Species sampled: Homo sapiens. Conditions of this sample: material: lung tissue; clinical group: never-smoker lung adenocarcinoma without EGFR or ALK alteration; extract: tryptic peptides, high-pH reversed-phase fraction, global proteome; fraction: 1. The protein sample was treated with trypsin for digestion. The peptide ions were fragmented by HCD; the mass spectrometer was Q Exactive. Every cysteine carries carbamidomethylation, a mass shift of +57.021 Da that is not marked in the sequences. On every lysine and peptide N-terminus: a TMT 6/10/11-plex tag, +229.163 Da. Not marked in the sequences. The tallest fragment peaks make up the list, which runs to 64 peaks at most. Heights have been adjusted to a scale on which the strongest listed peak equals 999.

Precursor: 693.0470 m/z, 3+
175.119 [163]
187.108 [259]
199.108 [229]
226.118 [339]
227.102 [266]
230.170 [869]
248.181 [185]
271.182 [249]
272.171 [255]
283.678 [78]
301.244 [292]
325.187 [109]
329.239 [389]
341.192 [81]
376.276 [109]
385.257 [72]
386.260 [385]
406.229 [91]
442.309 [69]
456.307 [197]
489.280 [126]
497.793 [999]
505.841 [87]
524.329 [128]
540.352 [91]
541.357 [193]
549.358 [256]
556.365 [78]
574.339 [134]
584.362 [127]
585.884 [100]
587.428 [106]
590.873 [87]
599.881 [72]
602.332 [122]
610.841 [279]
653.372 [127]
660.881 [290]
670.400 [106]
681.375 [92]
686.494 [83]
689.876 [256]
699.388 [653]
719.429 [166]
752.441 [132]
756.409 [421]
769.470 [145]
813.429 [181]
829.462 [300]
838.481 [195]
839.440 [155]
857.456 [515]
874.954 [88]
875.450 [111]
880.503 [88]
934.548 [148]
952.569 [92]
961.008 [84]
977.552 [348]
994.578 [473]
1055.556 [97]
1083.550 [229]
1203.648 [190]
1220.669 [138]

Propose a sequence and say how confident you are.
{"VGPTDGTPEPQVELRPR": 0.99}

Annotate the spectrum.
175.119: y1
199.108: int. PT
226.118: int. PQ
227.102: int. PE
230.170: whole tag
271.182: y4++
272.171: y2
301.244: a1
325.187: int. PQV
329.239: b1
386.260: b2
489.280: y8-NH3++
497.793: y8++
524.329: y4-NH3
541.357: y4
556.365: a4
584.362: b4
602.332: y10-NH3++
610.841: y10++
653.372: y5-NH3
670.400: y5
681.375: b5-H2O
689.876: y12++
699.388: b5
752.441: y6-NH3
756.409: b6
769.470: y6
829.462: a7
839.440: b7-H2O
857.456: b7
874.954: y16++
875.450: y16++ iso1
880.503: y7-NH3
977.552: y8-NH3
994.578: y8
1055.556: a9
1083.550: b9
1203.648: y10-NH3
1220.669: y10

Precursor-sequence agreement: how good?
The expected m/z is 693.0462, making the error +1.2 ppm.

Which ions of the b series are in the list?
b1, b2, b4, b5, b6, b7 and b9.

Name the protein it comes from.
Piezo-type mechanosensitive ion channel component 1 (PIEZO1, Q92508), residues 1848 to 1864.